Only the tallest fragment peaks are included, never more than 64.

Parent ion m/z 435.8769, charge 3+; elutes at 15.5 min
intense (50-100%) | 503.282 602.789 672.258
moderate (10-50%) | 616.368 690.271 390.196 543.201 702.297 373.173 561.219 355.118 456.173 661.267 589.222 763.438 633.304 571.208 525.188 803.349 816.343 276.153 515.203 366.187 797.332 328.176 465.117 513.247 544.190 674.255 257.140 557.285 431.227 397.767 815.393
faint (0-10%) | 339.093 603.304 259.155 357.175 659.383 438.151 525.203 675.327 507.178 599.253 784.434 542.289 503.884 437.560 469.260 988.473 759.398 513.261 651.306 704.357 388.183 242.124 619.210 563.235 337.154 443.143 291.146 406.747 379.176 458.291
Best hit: (cam)-TC(cam)HSFIINEK, probability 0.50; else TC(cam)H(cam)SFIINEK, probability 0.35
Localization is not certain.
Protein match: Eukaryotic translation initiation factor 3 subunit C (Eif3c, Q8R1B4); Protein positions: 749-758; Protein's organism: Mus musculus; Measured neutral mass: 1304.609 Da
Ion assignments, assuming the first: [(276.15, "y2"), (390.20, "y3"), (503.28, "y4"), (616.37, "y5"), (763.44, "y6"), (456.17, "b3"), (543.20, "b4"), (690.27, "b5"), (803.35, "b6"), (373.17, "y3-17"), (438.15, "b3-18"), (525.19, "b4-18"), (672.26, "b5-18"), (515.20, "a4"), (357.18, "int INE")]

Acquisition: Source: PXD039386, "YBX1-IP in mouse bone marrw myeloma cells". Sample origin: Mus musculus. Sample details: material: bone marrow myeloma cells; treatment: immunoprecipitation with anti-YBX1 antibody; extract: YBX1 immunoprecipitate, in-gel trypsin digest. Proteins were subjected to digestion with trypsin. MS/MS on Q Exactive HF, fragmentation by CID.